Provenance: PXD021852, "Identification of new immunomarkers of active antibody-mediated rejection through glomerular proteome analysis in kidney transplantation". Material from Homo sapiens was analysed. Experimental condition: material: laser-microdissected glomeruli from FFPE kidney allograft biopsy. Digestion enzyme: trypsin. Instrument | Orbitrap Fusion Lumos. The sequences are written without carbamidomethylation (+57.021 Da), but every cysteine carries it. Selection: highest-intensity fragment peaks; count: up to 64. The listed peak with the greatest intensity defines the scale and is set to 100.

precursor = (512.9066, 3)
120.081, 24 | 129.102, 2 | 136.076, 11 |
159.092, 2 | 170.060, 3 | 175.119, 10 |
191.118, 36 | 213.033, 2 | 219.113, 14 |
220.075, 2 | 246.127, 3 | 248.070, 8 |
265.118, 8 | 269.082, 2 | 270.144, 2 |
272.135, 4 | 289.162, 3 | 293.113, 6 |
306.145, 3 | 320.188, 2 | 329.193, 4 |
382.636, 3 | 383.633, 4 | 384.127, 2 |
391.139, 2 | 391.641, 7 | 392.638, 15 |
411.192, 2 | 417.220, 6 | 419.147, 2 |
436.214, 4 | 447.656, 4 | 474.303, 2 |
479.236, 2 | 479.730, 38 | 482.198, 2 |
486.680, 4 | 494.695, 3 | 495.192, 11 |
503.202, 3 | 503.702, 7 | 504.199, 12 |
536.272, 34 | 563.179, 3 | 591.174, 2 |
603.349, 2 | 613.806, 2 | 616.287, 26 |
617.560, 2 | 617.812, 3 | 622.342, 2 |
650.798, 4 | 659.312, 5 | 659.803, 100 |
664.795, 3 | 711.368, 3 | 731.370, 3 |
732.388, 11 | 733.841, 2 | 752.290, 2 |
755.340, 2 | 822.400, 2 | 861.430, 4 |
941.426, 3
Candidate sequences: not identified
Precursor neutral mass: 1535.698 Da